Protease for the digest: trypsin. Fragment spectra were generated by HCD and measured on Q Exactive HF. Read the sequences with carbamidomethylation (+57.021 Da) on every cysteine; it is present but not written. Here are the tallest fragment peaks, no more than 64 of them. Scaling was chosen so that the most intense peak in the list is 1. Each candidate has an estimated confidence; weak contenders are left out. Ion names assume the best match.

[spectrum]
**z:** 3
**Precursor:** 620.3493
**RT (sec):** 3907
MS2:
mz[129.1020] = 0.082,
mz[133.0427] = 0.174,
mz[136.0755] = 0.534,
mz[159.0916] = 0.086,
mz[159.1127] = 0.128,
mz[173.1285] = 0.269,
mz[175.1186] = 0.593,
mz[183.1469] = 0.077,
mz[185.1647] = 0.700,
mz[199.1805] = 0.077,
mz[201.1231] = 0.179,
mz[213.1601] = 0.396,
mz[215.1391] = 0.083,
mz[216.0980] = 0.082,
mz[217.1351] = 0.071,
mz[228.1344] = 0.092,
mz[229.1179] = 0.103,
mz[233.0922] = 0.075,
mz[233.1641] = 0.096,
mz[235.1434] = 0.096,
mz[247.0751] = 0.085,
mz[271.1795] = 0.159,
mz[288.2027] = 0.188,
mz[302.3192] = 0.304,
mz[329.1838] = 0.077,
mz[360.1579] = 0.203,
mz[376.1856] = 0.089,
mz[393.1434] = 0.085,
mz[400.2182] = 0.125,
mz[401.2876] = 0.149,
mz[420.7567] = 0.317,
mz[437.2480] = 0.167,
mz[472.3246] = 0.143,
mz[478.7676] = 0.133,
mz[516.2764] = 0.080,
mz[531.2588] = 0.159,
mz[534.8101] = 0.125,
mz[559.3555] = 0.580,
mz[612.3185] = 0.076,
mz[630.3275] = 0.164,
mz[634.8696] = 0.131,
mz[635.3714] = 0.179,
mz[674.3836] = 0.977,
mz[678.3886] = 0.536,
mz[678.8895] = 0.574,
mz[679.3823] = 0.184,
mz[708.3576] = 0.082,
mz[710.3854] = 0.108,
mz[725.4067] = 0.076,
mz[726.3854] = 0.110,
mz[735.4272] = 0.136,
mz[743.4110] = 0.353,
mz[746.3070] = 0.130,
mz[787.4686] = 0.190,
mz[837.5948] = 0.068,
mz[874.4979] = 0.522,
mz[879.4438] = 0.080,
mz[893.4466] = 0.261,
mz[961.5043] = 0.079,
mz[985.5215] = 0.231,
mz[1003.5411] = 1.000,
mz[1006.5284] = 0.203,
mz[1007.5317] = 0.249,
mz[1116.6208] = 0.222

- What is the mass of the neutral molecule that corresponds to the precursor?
  In daltons, 1858.026, from (m/z − 1.00728) × 3.

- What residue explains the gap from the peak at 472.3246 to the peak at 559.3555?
  Spacing 87.0309 -> serine (S), residue mass 87.0320.

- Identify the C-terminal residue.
  R, that is, arginine.

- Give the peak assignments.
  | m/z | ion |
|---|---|
| 173.1285 | internal-SL-CO |
| 175.1186 | y1 |
| 185.1647 | a2 |
| 201.1231 | internal-SL |
| 213.1601 | b2 |
| 216.0980 | internal-TN |
| 228.1344 | internal-NL |
| 229.1179 | internal-LD |
| 271.1795 | y2-NH3 |
| 288.2027 | y2 |
| 329.1838 | y6-NH3^2 |
| 400.2182 | internal-ATNL |
| 401.2876 | y3 |
| 472.3246 | y4 |
| 559.3555 | y5 |
| 612.3185 | b6-H2O |
| 630.3275 | b6 |
| 674.3836 | y6 |
| 725.4067 | b7-H2O |
| 726.3854 | b7-NH3 |
| 743.4110 | b7 |
| 787.4686 | y7 |
| 874.4979 | y8 |
| 1003.5411 | y9 |
| 1116.6208 | y10 |

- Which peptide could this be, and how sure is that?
    VIMATNLIESLDSALIR (prob. 0.99)